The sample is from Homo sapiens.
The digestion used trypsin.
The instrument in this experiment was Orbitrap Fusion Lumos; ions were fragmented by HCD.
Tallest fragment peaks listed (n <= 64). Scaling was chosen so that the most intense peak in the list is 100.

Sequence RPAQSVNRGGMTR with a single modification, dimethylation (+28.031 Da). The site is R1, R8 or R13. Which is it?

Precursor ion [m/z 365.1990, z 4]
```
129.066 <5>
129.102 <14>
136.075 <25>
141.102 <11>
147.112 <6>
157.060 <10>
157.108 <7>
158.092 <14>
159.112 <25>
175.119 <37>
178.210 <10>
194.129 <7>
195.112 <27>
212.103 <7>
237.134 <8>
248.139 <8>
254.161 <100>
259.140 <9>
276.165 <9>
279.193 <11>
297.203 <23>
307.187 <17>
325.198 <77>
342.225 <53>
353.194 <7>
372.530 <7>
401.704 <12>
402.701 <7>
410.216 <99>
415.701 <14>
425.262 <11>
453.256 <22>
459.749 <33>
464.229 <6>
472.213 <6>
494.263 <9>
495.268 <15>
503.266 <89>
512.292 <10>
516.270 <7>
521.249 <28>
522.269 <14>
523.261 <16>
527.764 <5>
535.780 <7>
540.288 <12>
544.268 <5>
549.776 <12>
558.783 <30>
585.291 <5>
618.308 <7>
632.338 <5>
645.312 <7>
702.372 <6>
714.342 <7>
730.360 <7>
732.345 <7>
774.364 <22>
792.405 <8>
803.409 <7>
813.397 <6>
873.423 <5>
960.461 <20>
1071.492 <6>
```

The modification is on R8: RPAQSVNR(me2)GGMTR. A fit to y1+ at 175.119, y2+ at 276.165 and y5+ at 521.249 is obtained with R8 and not with R13. What is seen for b2+ at 254.161, y7++ at 410.216 and y9++ at 503.266 fits R8 and does not fit R1.

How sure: 0.90
Peaks accounted for:
m/z 175.119: y1+
m/z 276.165: y2+
m/z 464.229: y4+
m/z 521.249: y5+
m/z 353.194: y6++
m/z 410.216: y7++
m/z 459.749: y8++
m/z 503.266: y9++
m/z 254.161: b2+
m/z 325.198: b3+
m/z 453.256: b4+
m/z 540.288: b5+
m/z 157.108: y1-H2O+
m/z 158.092: y1-NH3+
m/z 259.140: y2-NH3+
m/z 401.704: y7-NH3++
m/z 494.263: y9-H2O++
m/z 558.783: y10-NH3++
m/z 237.134: b2-NH3+
m/z 307.187: b3-H2O+
m/z 523.261: b5-NH3+
m/z 297.203: a3+
m/z 425.262: a4+
m/z 512.292: a5+